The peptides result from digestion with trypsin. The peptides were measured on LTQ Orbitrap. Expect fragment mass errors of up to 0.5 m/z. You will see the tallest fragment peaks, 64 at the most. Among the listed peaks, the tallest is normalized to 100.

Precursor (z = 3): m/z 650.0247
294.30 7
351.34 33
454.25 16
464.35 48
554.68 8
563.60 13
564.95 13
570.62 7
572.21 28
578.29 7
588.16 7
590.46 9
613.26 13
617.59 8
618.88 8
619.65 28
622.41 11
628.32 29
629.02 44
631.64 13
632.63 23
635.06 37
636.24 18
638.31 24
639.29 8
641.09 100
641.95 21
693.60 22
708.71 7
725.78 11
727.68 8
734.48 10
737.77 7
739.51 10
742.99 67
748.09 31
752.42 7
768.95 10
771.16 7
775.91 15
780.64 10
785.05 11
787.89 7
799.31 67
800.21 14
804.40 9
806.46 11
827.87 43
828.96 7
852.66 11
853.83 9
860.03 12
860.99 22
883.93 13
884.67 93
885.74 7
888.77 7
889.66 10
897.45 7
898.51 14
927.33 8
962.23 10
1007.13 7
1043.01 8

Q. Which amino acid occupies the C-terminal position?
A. Arginine (R)

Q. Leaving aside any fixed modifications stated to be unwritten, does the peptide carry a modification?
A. Yes, namely carbamidomethylation on C9 and a heavy SILAC label on R17.

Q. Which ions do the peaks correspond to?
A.
294.30: y2
351.34: y3
464.35: y4
563.60: y5
806.46: y7
748.09: y13²⁺
804.40: y14²⁺
860.99: y15²⁺
454.25: b4
572.21: b10²⁺
629.02: b11²⁺
693.60: b12²⁺
742.99: b13²⁺
799.31: b14²⁺
827.87: b15²⁺
884.67: b16²⁺
638.31: b6-NH3 or y11-H2O²⁺

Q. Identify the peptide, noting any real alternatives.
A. {"LNIISNLDC(cam)VNEVIGIR(+6)": 0.99}

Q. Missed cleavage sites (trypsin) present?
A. No missed cleavages.

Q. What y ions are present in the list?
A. y2, y3, y4, y5, y7, y13, y14 and y15.

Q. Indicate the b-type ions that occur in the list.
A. b4, b10, b11, b12, b13, b14, b15 and b16.